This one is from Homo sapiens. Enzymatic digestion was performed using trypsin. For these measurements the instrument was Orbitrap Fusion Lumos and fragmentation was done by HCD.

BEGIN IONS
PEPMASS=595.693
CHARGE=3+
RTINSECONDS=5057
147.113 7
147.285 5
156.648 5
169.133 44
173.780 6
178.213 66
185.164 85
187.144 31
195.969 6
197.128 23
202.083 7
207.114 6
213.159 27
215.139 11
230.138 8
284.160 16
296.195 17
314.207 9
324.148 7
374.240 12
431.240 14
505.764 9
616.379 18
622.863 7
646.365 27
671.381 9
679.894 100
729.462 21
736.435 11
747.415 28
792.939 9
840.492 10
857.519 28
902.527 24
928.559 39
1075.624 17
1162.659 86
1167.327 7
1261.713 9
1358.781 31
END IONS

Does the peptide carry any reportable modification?
Yes, list a diglycine remnant of ubiquitin on K12.

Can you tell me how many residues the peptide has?
It has 15 residues.

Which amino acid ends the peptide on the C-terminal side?
Lysine, K.

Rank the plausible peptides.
{"LVTLPVSFAQLK(gg)NLK": "99%"}

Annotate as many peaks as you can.
y11^2 (679.894), y9 (1162.659), a2 (185.164), PV-28 internal (169.133), b9 (928.559), y11 (1358.781), TL-28 internal (187.144), b8 (857.519), b2 (213.159), PV internal (197.128), y5 (729.462), y4 (616.379), y8 (1075.624), b3-18 (296.195), PVS internal (284.160), y3 (374.240), TL internal (215.139), y12^2 (736.435), y6-17 (840.492), b3 (314.207), y11-17^2 (671.381), y1 (147.113)

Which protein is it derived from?
Leucine-rich repeat-containing protein 59 (LRRC59, Q96AG4), residues 97 to 111.

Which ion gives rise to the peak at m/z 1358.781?
At m/z 1358.781: y11, corresponding to the last 11 residues (PVSFAQLKNLK), charge 1+.

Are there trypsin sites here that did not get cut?
It has none.